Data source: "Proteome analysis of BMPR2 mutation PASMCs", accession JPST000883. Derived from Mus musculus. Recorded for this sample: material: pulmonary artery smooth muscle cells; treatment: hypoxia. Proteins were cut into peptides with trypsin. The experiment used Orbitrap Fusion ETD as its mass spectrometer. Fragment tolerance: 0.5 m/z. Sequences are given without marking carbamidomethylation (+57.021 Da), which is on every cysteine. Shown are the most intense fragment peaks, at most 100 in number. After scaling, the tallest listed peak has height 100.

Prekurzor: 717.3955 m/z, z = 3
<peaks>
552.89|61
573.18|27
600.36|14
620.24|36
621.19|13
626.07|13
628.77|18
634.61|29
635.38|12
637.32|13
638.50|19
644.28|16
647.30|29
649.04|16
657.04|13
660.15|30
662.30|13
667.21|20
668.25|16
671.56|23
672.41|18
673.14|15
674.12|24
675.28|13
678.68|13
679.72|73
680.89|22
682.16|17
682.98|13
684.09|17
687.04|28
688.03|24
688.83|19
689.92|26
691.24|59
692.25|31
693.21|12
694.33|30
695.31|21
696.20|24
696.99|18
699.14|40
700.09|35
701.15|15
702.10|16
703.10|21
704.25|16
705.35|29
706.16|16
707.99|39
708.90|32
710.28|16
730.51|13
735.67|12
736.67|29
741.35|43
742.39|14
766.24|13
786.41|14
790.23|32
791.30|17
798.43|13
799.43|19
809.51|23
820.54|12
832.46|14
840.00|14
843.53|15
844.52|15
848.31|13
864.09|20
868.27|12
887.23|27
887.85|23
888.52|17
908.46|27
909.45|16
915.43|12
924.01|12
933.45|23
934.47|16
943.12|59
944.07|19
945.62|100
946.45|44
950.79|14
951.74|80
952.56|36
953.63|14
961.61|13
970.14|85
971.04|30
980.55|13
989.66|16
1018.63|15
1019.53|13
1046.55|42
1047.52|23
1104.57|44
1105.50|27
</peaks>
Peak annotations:
mz,ion
573.18,y6
710.28,y7 +H
809.51,y8 +V
908.46,y9 +V
1104.57,y11 +PV
552.89,y11 2+
660.15,y13 2+ +TL
832.46,b7
933.45,b8 +T
1046.55,b9 +L
671.56,b12 2+ +PVV
909.45,y9 isotope
934.47,b8 isotope
1047.52,b9 isotope
1105.50,y11 isotope
Match: IRNVAYDTLPVVVHGNGPTK
Posterior probability: 0.99
Mods: none
Formula: C96H156N28O28
Precursor error: +0.1 ppm
Explained intensity: 17%
Cleavages seen: 7 of 19
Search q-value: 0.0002
Protein match: Multifunctional procollagen lysine hydroxylase and glycosyltransferase LH3 (Plod3, Q9R0E1)
Location: 243-262
Precursor neutral mass: 2149.165 Da
Residues whose order the peaks leave open: I1-D7, P10-V11, G15-K20